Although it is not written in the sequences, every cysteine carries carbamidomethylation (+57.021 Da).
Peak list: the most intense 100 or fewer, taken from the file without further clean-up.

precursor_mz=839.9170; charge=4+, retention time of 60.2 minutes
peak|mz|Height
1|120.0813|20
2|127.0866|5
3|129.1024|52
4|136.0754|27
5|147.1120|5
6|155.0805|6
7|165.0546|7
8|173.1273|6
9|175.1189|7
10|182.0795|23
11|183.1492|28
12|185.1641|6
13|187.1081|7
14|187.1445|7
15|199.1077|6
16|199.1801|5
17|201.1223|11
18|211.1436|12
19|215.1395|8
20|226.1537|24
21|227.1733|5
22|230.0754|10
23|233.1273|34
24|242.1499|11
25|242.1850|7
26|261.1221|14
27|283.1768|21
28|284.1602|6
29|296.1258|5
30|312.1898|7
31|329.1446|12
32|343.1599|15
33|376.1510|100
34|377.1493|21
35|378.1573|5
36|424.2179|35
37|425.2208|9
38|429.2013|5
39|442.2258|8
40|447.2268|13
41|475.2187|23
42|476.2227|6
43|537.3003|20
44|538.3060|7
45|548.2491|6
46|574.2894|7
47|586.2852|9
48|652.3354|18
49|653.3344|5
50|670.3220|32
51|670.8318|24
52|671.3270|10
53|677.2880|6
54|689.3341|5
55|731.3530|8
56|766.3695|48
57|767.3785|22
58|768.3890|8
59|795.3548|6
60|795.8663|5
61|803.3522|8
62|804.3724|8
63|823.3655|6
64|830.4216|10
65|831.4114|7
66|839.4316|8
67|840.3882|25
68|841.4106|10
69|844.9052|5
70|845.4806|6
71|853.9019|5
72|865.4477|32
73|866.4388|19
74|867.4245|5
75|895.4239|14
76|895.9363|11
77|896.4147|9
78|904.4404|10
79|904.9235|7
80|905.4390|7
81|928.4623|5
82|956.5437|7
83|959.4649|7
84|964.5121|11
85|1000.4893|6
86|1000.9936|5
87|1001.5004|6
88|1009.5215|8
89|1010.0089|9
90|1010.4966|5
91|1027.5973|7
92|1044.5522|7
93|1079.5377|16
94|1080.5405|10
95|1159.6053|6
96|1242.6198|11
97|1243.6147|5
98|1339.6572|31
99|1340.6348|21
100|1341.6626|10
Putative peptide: GPKPGFM[+15.9949]VEGM[+15.9949]TLETVTPIPYDVVNDLKGGY
Chance of being right: 99%
Formula: C151H234N34O48S2
Calculated monoisotopic mass: 3355.6356 Da
Precursor mass error: +1.0 ppm
Matched intensity: 71%
Cleavages seen: 20 of 30
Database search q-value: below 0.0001
Measured neutral mass: 3355.639 Da
Annotated peaks: imm. F 120.0813 | a2 127.0866 | imm. Y 136.0754 | b2 155.0805 | int TV-CO 173.1273 | y1 182.0795 | int PI-CO 183.1492 | int TL-CO 187.1445 | int TP 199.1077 | int TV 201.1223 | int PI 211.1436 | int TL 215.1395 | int PK 226.1537 | int ND 230.0754 | int PY-CO 233.1273 | int LK 242.1850 | int PY 261.1221 | b3 283.1768 | y3 296.1258 | int TPI 312.1898 | int VND 329.1446 | int NDL 343.1599 | int M[+15.9949]VE 376.1510 | y4 424.2179 | y4+i 425.2208 | int VNDL 442.2258 | int PYDV 475.2187 | int PYDV+i 476.2227 | y5 537.3003 | y5+i 538.3060 | int PGFM[+15.9949]V 548.2491 | int PYDVV 574.2894 | int PIPYD 586.2852 | y6 652.3354 | y6+i 653.3344 | y12(2+) 670.3220 | b13(2+) 689.3341 | b7 731.3530 | y7 766.3695 | y7+i 767.3785 | y7+2i 768.3890 | b15-H2O(2+) 795.3548 | b15-NH3(2+) 795.8663 | b15(2+) 804.3724 | b8 830.4216 | b16-H2O(2+) 844.9052 | b16(2+) 853.9019 | y8 865.4477 | y16-H2O(2+) 866.4388 | b17-H2O(2+) 895.4239 | b17(2+) 904.4404 | b9 959.4649 | y9 964.5121 | b19-H2O(2+) 1000.4893 | b19-H2O(2+)+i 1000.9936 | b19-H2O(2+)+2i 1001.5004 | b19(2+) 1009.5215 | y10 1079.5377 | y10+i 1080.5405 | y11 1242.6198 | y11+i 1243.6147 | y12 1339.6572

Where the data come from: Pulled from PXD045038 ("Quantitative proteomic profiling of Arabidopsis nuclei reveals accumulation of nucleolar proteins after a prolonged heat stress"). Source organism: Arabidopsis thaliana. Recorded for this sample: strain: Col-0; material: seedling nuclei; time: 15-day-old seedlings; medium: MS medium with 1% sucrose; extract: nuclear protein extract. Protein cleavage by trypsin. The experiment used Q Exactive Plus as its mass spectrometer.